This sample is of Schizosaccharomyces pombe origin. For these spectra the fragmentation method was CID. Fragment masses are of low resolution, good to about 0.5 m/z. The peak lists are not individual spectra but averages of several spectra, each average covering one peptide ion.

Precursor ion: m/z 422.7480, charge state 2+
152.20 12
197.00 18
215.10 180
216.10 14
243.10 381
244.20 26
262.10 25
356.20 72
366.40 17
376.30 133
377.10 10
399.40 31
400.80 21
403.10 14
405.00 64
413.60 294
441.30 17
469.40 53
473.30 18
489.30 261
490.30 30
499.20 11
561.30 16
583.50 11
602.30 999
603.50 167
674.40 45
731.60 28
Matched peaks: {"y2 +SR": 262.10, "y3 +N": 376.30, "y4 +L": 489.30, "y5 +I": 602.30, "y6 +E": 731.60, "b2 +LE": 243.10, "b3 +I": 356.20, "b4 +L": 469.40, "a2": 215.10, "precursor-H2O^2": 413.60, "y3 13C": 377.10, "y4 13C": 490.30}
Putative peptide: LEILNSR
Probability: 0.60
Other candidates: IELLNSR 0.40
Mass alone cannot separate the I and L versions.